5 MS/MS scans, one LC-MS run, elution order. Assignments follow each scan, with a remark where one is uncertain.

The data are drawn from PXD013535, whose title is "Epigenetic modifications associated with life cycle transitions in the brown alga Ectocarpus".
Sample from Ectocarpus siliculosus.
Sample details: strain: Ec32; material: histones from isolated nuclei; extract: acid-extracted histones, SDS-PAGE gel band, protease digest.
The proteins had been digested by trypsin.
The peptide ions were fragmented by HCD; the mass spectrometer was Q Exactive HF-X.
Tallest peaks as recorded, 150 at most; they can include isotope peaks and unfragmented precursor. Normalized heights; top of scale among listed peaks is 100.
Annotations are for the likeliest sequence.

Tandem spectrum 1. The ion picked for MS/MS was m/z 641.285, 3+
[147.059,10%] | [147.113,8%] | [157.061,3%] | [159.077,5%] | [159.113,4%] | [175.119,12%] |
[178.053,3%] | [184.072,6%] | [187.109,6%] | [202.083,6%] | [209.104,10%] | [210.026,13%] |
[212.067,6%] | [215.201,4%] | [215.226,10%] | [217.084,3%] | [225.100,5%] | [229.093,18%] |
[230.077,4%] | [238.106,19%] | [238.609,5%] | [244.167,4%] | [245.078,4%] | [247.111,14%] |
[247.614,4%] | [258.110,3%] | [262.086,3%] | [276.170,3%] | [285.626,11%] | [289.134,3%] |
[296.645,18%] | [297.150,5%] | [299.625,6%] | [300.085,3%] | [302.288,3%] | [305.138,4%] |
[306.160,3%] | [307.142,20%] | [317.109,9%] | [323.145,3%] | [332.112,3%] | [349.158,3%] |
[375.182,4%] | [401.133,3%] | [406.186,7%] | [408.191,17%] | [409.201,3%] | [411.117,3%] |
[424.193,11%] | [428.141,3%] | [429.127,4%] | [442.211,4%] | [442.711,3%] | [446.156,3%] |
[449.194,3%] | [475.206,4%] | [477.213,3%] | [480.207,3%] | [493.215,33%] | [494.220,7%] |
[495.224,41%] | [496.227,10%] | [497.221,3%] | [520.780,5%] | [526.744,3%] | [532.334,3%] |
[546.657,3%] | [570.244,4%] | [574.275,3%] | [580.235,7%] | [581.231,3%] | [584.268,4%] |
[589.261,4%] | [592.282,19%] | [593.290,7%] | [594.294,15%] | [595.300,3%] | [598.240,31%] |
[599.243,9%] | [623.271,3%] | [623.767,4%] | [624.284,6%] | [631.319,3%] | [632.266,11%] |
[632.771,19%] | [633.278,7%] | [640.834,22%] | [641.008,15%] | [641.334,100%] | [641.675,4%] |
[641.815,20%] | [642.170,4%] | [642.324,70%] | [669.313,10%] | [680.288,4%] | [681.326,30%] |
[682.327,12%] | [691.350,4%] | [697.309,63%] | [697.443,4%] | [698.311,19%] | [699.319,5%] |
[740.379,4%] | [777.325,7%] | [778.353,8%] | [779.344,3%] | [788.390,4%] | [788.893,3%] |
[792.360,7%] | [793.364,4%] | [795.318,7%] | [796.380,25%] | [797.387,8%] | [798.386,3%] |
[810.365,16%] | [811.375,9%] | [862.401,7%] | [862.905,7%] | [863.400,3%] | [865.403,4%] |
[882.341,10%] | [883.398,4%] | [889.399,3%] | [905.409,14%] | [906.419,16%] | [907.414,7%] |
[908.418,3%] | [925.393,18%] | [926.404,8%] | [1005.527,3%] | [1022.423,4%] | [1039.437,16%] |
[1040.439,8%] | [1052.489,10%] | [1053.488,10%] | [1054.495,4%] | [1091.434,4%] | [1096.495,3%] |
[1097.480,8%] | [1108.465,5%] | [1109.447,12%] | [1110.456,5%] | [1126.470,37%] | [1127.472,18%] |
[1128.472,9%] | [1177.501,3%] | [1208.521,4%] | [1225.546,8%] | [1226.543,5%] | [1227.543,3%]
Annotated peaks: 147.11 [y1 +K]; 307.14 [y2 +C[Carbamidomethyl]]; 408.19 [y3 +T]; 495.22 [y4 +S]; 594.29 [y5 +V]; 681.33 [y6 +S]; 810.37 [y7 +E]; 925.39 [y8 +D]; 1039.44 [y9 +N]; 1126.47 [y10 +S]; 1225.55 [y11 +V]; 209.10 [b2 +HA]; 323.15 [b3 +N]; 424.19 [b4 +T]; 598.24 [b5 +C[Propionamide]]; 299.63 [b5²⁺]; 697.31 [b6 +V]; 349.16 [b6²⁺]; 796.38 [b7 +V]; 883.40 [b8 +S]; 442.21 [b8²⁺]; 477.21 [y4-H2O]; 289.13 [y5-NH3²⁺]; 792.36 [y7-H2O]; 1022.42 [y9-NH3]; 1108.47 [y10-H2O]; 1109.45 [y10-NH3]; 1208.52 [y11-NH3]; 305.14 [b3-H2O]; 406.19 [b4-H2O]; 580.24 [b5-H2O]; 680.29 [b6-NH3]; 779.34 [b7-NH3]; 865.40 [b8-H2O]; 570.24 [a5]; 669.31 [a6]; 159.11 [VS-CO internal]; 184.07 [SN-H2O internal]; 187.11 [VS internal]; 202.08 [SN internal]; 217.08 [ES internal]; 230.08 [ND internal]; 245.08 [DE internal]; 262.09 [TC[Carbamidomethyl] internal]; 317.11 [SND internal]; 332.11 [DES internal]; 442.71 [b8²⁺ 13C]; 496.23 [y4 13C]; 595.30 [y5 13C]; 599.24 [b5 13C]; 682.33 [y6 13C]; 698.31 [b6 13C]; 699.32 [b6 13C2]; 793.36 [y7-H2O 13C]; 797.39 [b7 13C]; 798.39 [b7 13C2]; 811.38 [y7 13C]; 926.40 [y8 13C]; 1040.44 [y9 13C]; 1110.46 [y10-NH3 13C]; 1127.47 [y10 13C]; 1128.47 [y10 13C2]; 1226.54 [y11 13C]; 1227.54 [y11 13C2]
Likeliest peptide: HANTC[Propionamide]VVSNDESVSTC[Carbamidomethyl]K - 0.90

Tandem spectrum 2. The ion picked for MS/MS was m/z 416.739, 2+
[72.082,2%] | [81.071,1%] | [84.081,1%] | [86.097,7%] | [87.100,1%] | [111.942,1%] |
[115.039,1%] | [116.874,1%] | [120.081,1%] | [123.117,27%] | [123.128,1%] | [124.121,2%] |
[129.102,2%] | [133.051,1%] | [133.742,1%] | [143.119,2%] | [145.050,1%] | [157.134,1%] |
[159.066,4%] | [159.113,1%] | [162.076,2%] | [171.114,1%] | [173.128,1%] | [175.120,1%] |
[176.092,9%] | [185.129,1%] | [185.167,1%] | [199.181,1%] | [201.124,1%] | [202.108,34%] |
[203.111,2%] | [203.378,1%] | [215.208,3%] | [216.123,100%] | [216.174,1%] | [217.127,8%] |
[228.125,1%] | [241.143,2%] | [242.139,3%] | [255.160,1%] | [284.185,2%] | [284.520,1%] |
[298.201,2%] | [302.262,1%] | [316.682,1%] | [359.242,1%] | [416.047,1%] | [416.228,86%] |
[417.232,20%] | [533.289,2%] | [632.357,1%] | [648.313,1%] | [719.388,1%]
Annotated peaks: 175.12 [y1 +R]; 359.24 [y3 +AL]; 533.29 [y4 +C[Propionamide]]; 632.36 [y5 +V]; 316.68 [y5²⁺]; 719.39 [y6 +S]; 201.12 [b2 +LS]; 173.13 [a2]; 72.08 [imm(V)]; 86.10 [imm(L/I)]; 87.10 [imm(L/I) 13C]
Likeliest peptide: LSVC[Propionamide]ALR - 0.35; something else - 0.65

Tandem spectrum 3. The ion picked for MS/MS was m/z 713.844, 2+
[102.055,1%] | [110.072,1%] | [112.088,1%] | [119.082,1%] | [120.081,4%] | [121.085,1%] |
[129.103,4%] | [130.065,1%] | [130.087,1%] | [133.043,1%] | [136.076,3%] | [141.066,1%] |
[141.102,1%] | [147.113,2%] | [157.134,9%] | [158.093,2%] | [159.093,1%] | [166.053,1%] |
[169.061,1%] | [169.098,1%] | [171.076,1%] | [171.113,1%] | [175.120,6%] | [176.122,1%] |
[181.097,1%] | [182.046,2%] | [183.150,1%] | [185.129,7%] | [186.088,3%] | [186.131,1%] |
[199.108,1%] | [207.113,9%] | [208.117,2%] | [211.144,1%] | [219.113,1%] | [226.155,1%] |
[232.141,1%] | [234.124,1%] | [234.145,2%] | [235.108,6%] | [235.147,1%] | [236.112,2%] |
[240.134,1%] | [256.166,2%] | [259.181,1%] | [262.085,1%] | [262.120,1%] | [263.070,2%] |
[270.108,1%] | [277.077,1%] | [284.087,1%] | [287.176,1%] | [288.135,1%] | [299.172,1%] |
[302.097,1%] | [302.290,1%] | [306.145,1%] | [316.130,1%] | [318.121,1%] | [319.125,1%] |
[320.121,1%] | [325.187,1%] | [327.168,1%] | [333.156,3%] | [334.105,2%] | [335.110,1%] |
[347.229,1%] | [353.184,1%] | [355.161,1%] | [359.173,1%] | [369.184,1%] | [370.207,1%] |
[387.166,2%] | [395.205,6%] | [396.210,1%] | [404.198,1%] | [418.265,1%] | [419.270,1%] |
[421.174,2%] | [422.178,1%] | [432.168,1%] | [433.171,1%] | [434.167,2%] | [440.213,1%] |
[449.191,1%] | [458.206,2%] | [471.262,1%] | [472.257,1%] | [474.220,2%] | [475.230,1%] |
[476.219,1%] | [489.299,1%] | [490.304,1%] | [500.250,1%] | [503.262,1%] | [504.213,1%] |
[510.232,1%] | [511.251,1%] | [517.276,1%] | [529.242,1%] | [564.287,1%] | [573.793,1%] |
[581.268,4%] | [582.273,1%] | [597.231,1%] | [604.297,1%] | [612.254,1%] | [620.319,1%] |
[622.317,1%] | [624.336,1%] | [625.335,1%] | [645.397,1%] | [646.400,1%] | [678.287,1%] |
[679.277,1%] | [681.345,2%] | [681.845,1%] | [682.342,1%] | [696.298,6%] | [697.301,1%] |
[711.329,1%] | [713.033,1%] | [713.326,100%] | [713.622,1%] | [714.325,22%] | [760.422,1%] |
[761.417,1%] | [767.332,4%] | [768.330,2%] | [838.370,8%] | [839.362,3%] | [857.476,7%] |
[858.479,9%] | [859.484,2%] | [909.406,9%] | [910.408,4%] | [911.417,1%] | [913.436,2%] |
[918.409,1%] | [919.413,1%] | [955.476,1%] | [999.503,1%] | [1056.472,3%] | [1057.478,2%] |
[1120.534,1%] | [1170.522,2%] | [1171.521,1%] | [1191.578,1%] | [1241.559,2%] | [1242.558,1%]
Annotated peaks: 175.12 [y1 +R]; 232.14 [y2 +G]; 395.21 [y3 +Y]; 510.23 [y4 +D]; 581.27 [y5 +A]; 696.30 [y6 +D]; 767.33 [y7 +A]; 838.37 [y8 +A]; 909.41 [y9 +A]; 1056.47 [y10 +F]; 1170.52 [y11 +N]; 1241.56 [y12 +A]; 185.13 [b2 +AI]; 256.17 [b3 +A]; 370.21 [b4 +N]; 517.28 [b5 +F]; 158.09 [y1-NH3]; 678.29 [y6-H2O]; 679.28 [y6-NH3]; 353.18 [b4-NH3]; 500.25 [b5-NH3]; 157.13 [a2]; 186.09 [AN internal]; 219.11 [FA internal]; 234.12 [NF-CO internal]; 262.12 [NF internal]; 299.17 [IAN internal]; 302.10 [DAD internal]; 333.16 [ANF internal]; 112.09 [imm(R-NH3)]; 120.08 [imm(F)]; 136.08 [imm(Y)]; 121.09 [imm(F) 13C]; 176.12 [y1 13C]; 186.13 [b2 13C]; 396.21 [y3 13C]; 582.27 [y5 13C]; 697.30 [y6 13C]; 768.33 [y7 13C]; 910.41 [y9 13C]; 911.42 [y9 13C2]; 1057.48 [y10 13C]; 1171.52 [y11 13C]; 1242.56 [y12 13C]
Likeliest peptide: AIANFAAADADYGR as its M+1 isotope - 0.99

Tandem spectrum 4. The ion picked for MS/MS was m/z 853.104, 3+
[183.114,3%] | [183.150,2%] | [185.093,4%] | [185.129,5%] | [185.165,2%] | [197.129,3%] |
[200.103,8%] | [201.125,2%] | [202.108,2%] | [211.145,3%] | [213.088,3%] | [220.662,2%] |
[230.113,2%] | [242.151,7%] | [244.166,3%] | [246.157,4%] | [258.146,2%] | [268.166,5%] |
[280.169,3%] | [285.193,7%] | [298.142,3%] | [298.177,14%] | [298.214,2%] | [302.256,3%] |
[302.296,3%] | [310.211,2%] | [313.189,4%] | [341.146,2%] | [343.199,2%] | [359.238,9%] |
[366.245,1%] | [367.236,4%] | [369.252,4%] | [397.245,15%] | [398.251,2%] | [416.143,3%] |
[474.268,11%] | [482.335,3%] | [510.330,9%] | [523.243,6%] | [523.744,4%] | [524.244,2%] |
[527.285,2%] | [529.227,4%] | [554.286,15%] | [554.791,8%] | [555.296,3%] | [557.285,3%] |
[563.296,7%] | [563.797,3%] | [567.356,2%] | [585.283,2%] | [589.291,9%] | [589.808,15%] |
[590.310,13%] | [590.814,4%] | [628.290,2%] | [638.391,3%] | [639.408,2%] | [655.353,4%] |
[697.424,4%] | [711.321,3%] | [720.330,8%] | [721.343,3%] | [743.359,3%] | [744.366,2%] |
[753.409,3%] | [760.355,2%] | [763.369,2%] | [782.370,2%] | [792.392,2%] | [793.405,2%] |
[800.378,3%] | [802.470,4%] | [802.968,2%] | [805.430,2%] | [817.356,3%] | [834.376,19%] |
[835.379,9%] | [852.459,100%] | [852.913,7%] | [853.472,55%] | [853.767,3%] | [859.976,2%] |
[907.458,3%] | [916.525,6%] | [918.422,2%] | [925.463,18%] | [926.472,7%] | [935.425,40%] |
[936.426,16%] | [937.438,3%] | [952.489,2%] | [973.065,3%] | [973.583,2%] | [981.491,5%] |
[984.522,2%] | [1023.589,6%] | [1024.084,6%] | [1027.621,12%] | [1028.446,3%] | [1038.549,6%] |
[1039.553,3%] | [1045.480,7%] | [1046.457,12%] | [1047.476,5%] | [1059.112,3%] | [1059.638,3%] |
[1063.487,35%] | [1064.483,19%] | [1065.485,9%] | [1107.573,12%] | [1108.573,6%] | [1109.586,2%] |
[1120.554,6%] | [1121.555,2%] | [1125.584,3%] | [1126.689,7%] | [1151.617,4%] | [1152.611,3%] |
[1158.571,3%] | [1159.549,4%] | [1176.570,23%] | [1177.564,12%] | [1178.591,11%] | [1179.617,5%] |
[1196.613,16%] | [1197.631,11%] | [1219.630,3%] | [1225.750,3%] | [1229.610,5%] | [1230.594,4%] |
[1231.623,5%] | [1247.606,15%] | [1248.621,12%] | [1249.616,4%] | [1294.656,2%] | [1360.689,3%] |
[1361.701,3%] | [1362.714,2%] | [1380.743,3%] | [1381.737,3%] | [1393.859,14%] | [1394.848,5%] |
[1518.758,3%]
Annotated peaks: 246.16 [y2 +AR]; 359.24 [y3 +L]; 474.27 [y4 +D]; 589.29 [y5 +D]; 720.33 [y6 +M]; 834.38 [y7 +N]; 935.43 [y8 +T]; 1063.49 [y9 +Q]; 1176.57 [y10 +I]; 1247.61 [y11 +A]; 1360.69 [y12 +L]; 1518.76 [y14 +SA]; 185.09 [b2 +SP]; 298.18 [b3 +L]; 397.25 [b4 +V]; 510.33 [b5 +I]; 567.36 [b6 +G]; 638.39 [b7 +A]; 753.41 [b8 +D]; 925.46 [b10 +GD]; 1038.55 [b11 +I]; 1125.58 [b12 +S]; 1196.61 [b13 +A]; 1380.74 [b15 +LA]; 817.36 [y7-NH3]; 1045.48 [y9-H2O]; 1046.46 [y9-NH3]; 523.24 [y9-H2O²⁺]; 1158.57 [y10-H2O]; 1159.55 [y10-NH3]; 1229.61 [y11-H2O]; 1230.59 [y11-NH3]; 280.17 [b3-H2O]; 907.46 [b10-H2O]; 1107.57 [b12-H2O]; 1178.59 [b13-H2O]; 369.25 [a4]; 482.34 [a5]; 183.11 [IS-H2O internal]; 183.15 [PL-CO internal]; 185.13 [AL internal]; 201.13 [IS internal]; 211.15 [PL internal]; 230.11 [QT internal]; 242.15 [IQ internal]; 298.21 [LAI internal]; 310.21 [PLV internal]; 313.19 [AIQ internal]; 343.20 [IQT internal]; 398.25 [b4 13C]; 523.74 [y9-H2O²⁺ 13C]; 524.24 [y9-H2O²⁺ 13C2]; 835.38 [y7 13C]; 926.47 [b10 13C]; 936.43 [y8 13C]; 937.44 [y8 13C2]; 1039.55 [b11 13C]; 1064.48 [y9 13C]; 1065.49 [y9 13C2]; 1108.57 [b12-H2O 13C]; 1177.56 [y10 13C]; 1361.70 [y12 13C]; 1362.71 [y12 13C2]; 1381.74 [b15 13C]
Likeliest peptide: SPLVIGADGDISALAIQTNMDDLAR as its M+1 isotope - 0.99

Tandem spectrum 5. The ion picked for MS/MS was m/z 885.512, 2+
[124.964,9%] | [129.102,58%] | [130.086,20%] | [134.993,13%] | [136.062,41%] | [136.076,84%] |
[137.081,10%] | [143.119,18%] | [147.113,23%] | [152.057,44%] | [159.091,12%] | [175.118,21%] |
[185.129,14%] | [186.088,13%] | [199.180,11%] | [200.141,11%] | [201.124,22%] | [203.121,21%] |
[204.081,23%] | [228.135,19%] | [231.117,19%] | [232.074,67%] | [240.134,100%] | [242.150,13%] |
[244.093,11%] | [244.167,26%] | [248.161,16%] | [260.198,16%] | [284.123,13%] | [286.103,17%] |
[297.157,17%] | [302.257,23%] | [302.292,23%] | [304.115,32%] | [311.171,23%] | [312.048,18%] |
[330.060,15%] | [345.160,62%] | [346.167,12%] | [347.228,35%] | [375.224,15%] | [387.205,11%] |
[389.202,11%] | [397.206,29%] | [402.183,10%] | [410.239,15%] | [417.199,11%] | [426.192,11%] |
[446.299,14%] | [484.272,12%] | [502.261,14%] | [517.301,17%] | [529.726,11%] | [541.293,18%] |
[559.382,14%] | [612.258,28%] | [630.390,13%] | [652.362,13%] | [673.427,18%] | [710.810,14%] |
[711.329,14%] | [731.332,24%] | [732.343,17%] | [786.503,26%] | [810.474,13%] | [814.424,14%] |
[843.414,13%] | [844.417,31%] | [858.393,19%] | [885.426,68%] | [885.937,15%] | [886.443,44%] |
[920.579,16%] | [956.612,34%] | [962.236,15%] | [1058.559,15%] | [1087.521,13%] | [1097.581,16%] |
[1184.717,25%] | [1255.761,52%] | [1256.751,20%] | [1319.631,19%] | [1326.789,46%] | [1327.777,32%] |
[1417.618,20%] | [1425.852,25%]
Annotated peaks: 147.11 [y1 +K]; 248.16 [y2 +T]; 347.23 [y3 +V]; 446.30 [y4 +V]; 559.38 [y5 +L]; 673.43 [y6 +N]; 786.50 [y7 +L]; 956.61 [y9 +AV]; 1184.72 [y11 +DL]; 1255.76 [y12 +A]; 1326.79 [y13 +A]; 1425.85 [y14 +V]; 232.07 [b2 +GC[Propionamide]]; 345.16 [b3 +I]; 814.42 [b8]; 1097.58 [b11 +AVL]; 129.10 [y1-H2O]; 130.09 [y1-NH3]; 204.08 [a2]; 242.15 [VAA internal]; 387.21 [C[Propionamide]IV internal]; 346.17 [b3 13C]
Likeliest peptide: GC[Propionamide]IVAADLAVLNLVVTK - 0.75; something else - 0.25